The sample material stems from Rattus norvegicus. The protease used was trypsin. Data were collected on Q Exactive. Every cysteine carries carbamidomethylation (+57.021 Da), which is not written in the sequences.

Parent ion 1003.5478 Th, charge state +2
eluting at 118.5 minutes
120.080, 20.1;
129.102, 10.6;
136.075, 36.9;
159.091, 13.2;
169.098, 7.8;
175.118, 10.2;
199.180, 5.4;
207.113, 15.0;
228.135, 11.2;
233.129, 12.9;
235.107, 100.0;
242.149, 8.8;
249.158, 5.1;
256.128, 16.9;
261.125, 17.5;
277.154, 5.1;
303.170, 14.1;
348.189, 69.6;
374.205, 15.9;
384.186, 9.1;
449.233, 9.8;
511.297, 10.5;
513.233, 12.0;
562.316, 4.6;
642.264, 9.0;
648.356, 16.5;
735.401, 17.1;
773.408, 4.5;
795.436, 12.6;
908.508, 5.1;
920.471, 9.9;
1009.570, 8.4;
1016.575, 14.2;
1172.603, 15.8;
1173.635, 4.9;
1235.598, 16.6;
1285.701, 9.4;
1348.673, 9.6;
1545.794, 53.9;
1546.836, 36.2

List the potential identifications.
YALLPYLYTLFHGAHVK - 99%

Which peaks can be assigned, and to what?
511.297 is y5 | 648.356 is y6 +H | 795.436 is y7 +F | 908.508 is y8 +L | 1009.570 is y9 +T | 1172.603 is y10 +Y | 1285.701 is y11 +L | 1545.794 is y13 +PY | 773.408 is y13^2 | 235.107 is b2 +YA | 348.189 is b3 +L | 129.102 is y1-18 | 207.113 is a2 | 233.129 is PY-28 internal | 249.158 is YL-28 internal | 261.125 is PY internal | 277.154 is YL internal | 374.205 is LPY internal | 120.080 is immonium F | 136.075 is immonium Y